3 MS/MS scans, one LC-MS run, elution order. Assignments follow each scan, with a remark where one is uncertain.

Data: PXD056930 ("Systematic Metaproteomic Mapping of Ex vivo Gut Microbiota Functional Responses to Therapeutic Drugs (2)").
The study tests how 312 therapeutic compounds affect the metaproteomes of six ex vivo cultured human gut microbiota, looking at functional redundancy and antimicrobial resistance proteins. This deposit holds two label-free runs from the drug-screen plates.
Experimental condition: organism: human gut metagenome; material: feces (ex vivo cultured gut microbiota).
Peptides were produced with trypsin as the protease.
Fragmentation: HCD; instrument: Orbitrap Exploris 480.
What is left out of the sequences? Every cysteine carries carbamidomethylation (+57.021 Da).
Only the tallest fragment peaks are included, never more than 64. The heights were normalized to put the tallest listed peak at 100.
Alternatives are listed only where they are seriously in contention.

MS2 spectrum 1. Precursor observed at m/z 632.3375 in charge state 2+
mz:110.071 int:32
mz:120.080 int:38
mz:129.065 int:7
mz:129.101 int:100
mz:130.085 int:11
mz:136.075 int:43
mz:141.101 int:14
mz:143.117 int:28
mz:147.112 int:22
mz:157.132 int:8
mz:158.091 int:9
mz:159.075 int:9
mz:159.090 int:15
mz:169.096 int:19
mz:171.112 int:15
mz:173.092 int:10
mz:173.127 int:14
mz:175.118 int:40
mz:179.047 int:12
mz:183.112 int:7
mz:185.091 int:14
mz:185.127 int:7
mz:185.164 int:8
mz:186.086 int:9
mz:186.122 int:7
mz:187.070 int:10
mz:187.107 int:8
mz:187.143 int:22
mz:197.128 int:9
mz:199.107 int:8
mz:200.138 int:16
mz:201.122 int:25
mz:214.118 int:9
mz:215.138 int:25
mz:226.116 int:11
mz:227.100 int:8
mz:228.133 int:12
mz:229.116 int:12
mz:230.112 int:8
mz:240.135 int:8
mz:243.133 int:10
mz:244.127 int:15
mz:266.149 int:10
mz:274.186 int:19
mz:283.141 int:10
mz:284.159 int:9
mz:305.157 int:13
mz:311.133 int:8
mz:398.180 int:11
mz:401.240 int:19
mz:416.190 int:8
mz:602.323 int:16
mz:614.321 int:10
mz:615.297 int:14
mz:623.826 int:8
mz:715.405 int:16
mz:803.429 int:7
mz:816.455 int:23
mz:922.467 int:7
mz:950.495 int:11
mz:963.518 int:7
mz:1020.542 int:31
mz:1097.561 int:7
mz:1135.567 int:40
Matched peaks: none made
Suggested sequence: not identified

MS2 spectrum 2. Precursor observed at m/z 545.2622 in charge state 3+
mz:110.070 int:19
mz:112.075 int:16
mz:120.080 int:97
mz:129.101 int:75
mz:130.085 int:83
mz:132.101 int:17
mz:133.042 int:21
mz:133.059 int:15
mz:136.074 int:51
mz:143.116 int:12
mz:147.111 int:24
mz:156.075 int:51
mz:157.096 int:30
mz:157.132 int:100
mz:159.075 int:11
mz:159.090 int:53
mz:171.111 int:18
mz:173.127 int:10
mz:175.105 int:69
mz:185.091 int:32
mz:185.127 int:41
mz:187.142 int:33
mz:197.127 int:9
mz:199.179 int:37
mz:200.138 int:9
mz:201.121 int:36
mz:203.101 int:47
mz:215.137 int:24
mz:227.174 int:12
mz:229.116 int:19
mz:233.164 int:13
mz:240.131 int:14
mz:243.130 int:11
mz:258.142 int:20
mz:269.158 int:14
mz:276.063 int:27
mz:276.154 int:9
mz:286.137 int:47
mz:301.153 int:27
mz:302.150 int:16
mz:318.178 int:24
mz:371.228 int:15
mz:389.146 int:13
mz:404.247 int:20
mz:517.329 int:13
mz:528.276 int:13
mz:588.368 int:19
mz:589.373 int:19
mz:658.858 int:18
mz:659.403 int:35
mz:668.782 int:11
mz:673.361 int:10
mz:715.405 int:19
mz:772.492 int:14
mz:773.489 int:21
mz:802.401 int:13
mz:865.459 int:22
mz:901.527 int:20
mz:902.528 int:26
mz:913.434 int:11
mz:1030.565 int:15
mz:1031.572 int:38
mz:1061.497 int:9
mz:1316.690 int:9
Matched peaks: y1 = 156.075 | y2 = 269.158 | y5 = 673.361 | y6 = 802.401 | y8 = 1061.497 | y10++ = 668.782 | b2 = 185.127 | y7-NH3 = 913.434 | a2 = 157.132 | internal-EKL = 371.228 | internal-IDC = 389.146 | imm H = 110.070 | imm F = 120.080 | imm C(cam) = 133.042
Suggested sequence: ALIDCMQEFEKLH (0.95)
Bonds covered: 7 of 12

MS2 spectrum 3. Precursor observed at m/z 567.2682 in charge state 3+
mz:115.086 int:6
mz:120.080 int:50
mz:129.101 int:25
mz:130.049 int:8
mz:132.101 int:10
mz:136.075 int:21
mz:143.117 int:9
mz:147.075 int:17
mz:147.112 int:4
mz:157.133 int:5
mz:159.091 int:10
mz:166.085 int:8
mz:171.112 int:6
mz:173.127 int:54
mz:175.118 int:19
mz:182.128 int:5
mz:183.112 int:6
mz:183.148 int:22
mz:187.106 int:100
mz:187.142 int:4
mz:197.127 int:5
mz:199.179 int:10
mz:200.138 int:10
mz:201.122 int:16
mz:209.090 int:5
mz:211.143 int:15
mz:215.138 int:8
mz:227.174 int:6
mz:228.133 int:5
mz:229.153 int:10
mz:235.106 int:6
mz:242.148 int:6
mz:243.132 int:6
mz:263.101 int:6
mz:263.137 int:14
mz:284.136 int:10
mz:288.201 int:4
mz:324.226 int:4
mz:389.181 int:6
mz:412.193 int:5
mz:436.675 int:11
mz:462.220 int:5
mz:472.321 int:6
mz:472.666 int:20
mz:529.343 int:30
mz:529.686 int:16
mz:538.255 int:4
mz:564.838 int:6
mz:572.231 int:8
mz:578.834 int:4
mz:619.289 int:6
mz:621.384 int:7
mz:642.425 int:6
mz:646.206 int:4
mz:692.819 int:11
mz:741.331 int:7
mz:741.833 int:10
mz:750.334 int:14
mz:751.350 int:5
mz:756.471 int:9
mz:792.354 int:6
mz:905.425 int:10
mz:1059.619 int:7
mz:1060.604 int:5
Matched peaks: y1 = 175.118 | y2 = 288.201 | y4 = 472.321 | y5 = 529.343 | y6 = 642.425 | y7 = 756.471 | y12++ = 619.289 | y13++ = 692.819 | y13+++ = 462.220 | y14++ = 750.334 | y15+++ = 538.255 | b2 = 201.122 | y14-H2O++ = 741.331 | y14-NH3++ = 741.833 | b2-H2O = 183.112 | a2 = 173.127 | internal-IGA = 242.148 | imm F = 120.080
Suggested sequence: SLDFAEAGDNIGALLR with a calcium ion in place of two protons (+37.947 Da) (unlocalised) (0.90)